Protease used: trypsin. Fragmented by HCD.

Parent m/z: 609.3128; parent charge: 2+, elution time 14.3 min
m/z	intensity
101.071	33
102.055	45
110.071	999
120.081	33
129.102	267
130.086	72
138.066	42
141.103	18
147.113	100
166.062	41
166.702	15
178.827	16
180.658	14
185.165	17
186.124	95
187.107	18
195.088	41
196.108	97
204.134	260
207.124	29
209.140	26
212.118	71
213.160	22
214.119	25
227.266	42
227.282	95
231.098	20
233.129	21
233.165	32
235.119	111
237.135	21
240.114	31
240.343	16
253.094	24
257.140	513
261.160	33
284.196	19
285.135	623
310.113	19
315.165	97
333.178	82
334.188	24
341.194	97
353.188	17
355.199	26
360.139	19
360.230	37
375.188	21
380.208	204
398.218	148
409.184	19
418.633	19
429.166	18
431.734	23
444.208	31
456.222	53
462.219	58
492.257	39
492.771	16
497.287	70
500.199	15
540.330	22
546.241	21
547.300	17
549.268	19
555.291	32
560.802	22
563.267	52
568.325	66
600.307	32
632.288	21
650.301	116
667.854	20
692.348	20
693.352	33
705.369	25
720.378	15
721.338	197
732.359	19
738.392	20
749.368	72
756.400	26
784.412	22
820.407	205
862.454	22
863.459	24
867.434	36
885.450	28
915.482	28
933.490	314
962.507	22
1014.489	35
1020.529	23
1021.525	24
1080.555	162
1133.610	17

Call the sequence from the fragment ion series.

The neutral mass calculated from the precursor m/z 609.3128 and charge 2+ is 1216.611 Da.

y series, reading in from the C-terminus, initial value water plus a proton (19.018):
y1 147.113: +128.095 = K
y2 204.134: +57.021 = G
y3 333.178: +129.044 = E
y4 462.219: +129.041 = E
y5 563.267: +101.048 = T
y6 650.301: +87.034 = S
y7 721.338: +71.037 = A
y8 820.407: +99.069 = V
y9 933.490: +113.083 = L/I
y10 1080.555: +147.065 = F
Difference between MH+ and the last y ion: 137.06 = H

b ions in order from the N-terminus, measured from a proton (1.007):
b2 285.135: +284.128 = a mass that would fit F + H
b3 398.218: +113.083 = L/I
b4 497.287: +99.069 = V
b5 568.325: +71.038 = A
b7 756.400: +188.075 = a mass that would fit G + M, or S + T
b8 885.450: +129.050 = E
b9 1014.489: +129.039 = E
How far from the last b ion to MH+ minus water? 185.12 = a mass that would fit G + K

It matches HFIVASTEEGK, which is 1216.609 Da by calculation. Caveat: nothing in these steps tells L from I.

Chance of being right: 0.99
Ion assignments: 110.071 = H immonium, 285.135 = b2, 257.140 = a2, 933.490 = y9, 129.102 = y1-H2O, 204.134 = y2, 820.407 = y8, 380.208 = b3-H2O, 721.338 = y7, 1080.555 = y10, 398.218 = b3, 650.301 = y6, 147.113 = y1, 315.165 = y3-H2O, 186.124 = y2-H2O, 333.178 = y3, 130.086 = y1-NH3, 497.287 = b4, 568.325 = b5, 462.219 = y4, 563.267 = y5, 102.055 = E immonium, 360.230 = internal FIV, 867.434 = b8-H2O, 1014.489 = b9, 261.160 = internal FI, 120.081 = F immonium, 233.165 = internal FI-CO, 600.307 = precursor-H2O²⁺, 444.208 = y4-H2O, 915.482 = y9-H2O, 885.450 = b8, 756.400 = b7, 540.330 = a5, 213.160 = internal IV, 632.288 = y6-H2O, 546.241 = y5-NH3, 738.392 = b7-H2O, 231.098 = internal TE, 284.196 = internal IVA, 360.139 = internal TEE, 187.107 = y2-NH3, 185.165 = internal IV-CO